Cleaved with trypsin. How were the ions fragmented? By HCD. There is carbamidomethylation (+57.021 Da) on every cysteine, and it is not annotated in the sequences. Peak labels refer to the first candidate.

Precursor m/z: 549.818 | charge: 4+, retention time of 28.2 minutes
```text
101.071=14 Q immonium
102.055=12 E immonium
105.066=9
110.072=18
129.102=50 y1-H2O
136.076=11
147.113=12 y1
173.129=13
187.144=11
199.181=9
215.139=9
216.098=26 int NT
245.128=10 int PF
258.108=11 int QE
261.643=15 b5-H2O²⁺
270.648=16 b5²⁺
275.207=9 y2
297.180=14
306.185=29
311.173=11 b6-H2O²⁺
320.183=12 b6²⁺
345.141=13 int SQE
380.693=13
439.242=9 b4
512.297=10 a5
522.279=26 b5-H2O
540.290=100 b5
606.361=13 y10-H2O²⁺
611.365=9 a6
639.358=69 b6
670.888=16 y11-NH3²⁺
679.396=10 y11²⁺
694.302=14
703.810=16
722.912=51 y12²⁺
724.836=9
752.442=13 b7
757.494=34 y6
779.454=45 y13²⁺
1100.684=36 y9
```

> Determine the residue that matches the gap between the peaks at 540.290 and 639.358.
The distance between the peaks is 99.068, which fits the residue mass of valine (V), 99.068.

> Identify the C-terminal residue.
K = lysine.

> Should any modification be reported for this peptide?
The answer is no.

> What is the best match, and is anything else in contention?
* ARPNTVISQEPFVPKKEKK 0.99

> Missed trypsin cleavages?
missed=3; after K15, K16 and K18.

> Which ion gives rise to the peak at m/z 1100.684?
mz=1100.684; ion=y9; description=the last 9 residues (PFVPKKEKK), charge 1+